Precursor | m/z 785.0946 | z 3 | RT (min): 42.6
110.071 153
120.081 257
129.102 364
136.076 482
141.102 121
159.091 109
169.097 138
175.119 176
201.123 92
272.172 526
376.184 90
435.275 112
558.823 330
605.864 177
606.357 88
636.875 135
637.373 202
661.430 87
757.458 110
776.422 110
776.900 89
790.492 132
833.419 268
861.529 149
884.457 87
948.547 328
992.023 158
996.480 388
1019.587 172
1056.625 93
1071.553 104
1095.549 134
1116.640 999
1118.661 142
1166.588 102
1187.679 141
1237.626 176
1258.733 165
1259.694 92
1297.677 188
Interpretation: KNAALGYDYVAAPASAELLFLR
ID confidence: very high, 99%
Next best: none close
Formula: C109H169N27O31; Precursor error: +6.0 ppm; Cleavages seen: 12 of 21; Source protein: Citramalate synthase (Amuc_2039, B2UP78); Residues: 368-389; Protein's organism: Akkermansia muciniphila; Measured neutral mass: 2352.262 Da; Order not shown by the fragments: K1-D8, F20-L21
Identified fragments: 120.08: imm. F; 136.08: imm. Y; 141.10: internal AP-CO; 169.10: internal AP; 175.12: y1; 435.28: y3; 558.82: y10(2+); 661.43: y5; 790.49: y6; 833.42: b8; 861.53: y7; 948.55: y8; 996.48: b9; 1019.59: y9; 1095.55: b10; 1116.64: y10; 1166.59: b11; 1187.68: y11; 1237.63: b12; 1258.73: y12

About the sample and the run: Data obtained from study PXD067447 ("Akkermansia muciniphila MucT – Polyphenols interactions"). Material from Akkermansia muciniphila ATCC BAA-835 was analysed. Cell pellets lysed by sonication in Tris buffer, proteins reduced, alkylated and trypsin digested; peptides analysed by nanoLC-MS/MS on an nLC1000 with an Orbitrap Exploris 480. Recorded for this sample: strain: MucT (ATCC BAA-835); material: cells; medium: basal medium; treatment: vehicle control; time: 21 h. Proteolytic enzyme: trypsin. Run on Orbitrap Exploris 480, fragmented with HCD.